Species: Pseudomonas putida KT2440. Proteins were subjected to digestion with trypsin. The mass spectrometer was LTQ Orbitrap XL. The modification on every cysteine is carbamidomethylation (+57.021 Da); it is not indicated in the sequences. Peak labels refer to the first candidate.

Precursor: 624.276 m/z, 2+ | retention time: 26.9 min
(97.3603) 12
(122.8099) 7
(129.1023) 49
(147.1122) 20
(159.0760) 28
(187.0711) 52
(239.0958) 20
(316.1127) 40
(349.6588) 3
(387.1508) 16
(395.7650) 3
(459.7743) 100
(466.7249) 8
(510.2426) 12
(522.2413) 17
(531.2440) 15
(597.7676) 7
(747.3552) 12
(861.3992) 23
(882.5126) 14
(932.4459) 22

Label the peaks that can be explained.
y1 = 147.1122, y6 = 747.3552, y7 = 861.3992, y8 = 932.4459, y8(2+) = 466.7249, y9(2+) = 531.2440, b2 = 187.0711, b3 = 316.1127, b4 = 387.1508, y1-18 = 129.1023, y9-18(2+) = 522.2413, a2 = 159.0760

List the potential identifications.
DAEANAEEDRK 99%

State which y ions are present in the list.
y1, y6, y7, y8 and y9.

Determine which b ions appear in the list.
b2, b3 and b4.